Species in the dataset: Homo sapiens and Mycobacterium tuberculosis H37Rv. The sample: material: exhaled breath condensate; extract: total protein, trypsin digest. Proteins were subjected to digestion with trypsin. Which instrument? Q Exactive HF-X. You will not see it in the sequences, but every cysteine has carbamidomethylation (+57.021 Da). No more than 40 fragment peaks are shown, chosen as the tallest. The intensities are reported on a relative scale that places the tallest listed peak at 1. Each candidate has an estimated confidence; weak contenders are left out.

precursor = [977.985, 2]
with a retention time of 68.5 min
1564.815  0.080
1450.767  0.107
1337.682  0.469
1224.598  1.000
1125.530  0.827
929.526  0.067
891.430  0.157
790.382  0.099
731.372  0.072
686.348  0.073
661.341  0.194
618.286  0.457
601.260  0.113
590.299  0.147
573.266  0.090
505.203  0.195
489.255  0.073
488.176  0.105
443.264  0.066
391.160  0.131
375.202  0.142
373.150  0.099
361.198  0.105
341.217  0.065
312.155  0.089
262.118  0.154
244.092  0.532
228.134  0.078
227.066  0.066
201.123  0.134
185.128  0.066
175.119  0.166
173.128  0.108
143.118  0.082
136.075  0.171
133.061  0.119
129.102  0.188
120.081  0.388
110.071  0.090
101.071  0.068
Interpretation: DQFNLIVFSTEATQWR
Posterior probability: 99%
Also possible: nothing close
Theoretical neutral mass: 1953.9585 Da
Matched intensity: 82%
Protein's organism: Homo sapiens
Precursor neutral mass: 1953.955 Da
Assigned peaks: 101.07 is immonium Q, 120.08 is immonium F, 175.12 is y1, 227.07 is b2-17, 228.13 is int. NL, 244.09 is b2, 262.12 is int. FN, 341.22 is int. NLI, 361.20 is y2, 373.15 is b3-18, 375.20 is int. FNL, 391.16 is b3, 488.18 is b4-17, 489.26 is y3, 505.20 is b4, 590.30 is y4, 601.26 is b5-17, 618.29 is b5, 661.34 is y5, 731.37 is b6, 790.38 is y6, 891.43 is y7, 1125.53 is y9, 1224.60 is y10, 1337.68 is y11, 1450.77 is y12, 1564.82 is y13